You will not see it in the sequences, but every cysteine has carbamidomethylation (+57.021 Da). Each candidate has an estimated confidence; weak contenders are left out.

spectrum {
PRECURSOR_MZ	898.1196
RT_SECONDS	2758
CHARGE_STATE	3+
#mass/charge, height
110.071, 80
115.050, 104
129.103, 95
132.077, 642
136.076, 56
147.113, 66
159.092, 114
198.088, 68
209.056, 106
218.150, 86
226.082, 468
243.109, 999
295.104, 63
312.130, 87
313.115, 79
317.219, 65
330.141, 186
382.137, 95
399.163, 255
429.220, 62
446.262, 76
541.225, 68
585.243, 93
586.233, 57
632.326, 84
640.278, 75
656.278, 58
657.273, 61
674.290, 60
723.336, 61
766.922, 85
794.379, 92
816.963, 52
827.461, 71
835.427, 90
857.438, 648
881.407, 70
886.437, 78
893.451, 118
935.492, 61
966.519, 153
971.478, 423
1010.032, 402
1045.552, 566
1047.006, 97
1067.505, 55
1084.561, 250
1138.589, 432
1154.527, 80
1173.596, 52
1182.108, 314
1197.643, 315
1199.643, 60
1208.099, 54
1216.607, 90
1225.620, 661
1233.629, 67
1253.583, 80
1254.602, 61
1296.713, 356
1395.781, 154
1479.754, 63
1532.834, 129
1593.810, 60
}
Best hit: NQSSWASGQDVHVVLLNPQGEEVAK (99%)
PTMs: none; Molecular formula: C116H182N34O40; Theoretical neutral mass: 2691.3253 Da; Precursor error: +4.3 ppm; Intensity explained: 77%; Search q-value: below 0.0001; From protein: Lamin B1 (lmnb1, A0A8D3A4T1); Stretches of unproven order: N1-Q2, G8-V11, P18-Q19, G20-E21
Annotation: 110.071: immonium H | 129.103: y1-H2O | 147.113: y1 | 159.092: immonium W | 218.150: y2 | 226.082: b2-NH3 | 243.109: b2 | 312.130: b3-H2O | 313.115: b3-NH3 | 317.219: y3 | 330.141: b3 | 399.163: b4-H2O | 429.220: y8^2 | 446.262: y4 | 541.225: internal PQGEE | 585.243: b5-H2O | 586.233: b5-NH3 | 632.326: y6 | 640.278: b12-H2O^2 | 656.278: b6-H2O | 657.273: b6-NH3 | 674.290: b6 | 766.922: y14^2 | 857.438: y8 | 966.519: y18^2 | 971.478: y9 | 1010.032: y19^2 | 1045.552: y20^2 | 1084.561: y10 | 1138.589: y21^2 | 1173.596: y22-NH3^2 | 1182.108: y22^2 | 1197.643: y11 | 1216.607: y23-H2O^2 | 1225.620: y23^2 | 1296.713: y12 | 1395.781: y13 | 1532.834: y14

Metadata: Species of origin: Scophthalmus maximus. Experimental condition: material: liver lipid droplets; time: 48 hours post-injection; treatment: PBS injection (control). Digestion enzyme: trypsin. Acquisition details: instrument Q Exactive HF, fragmentation HCD.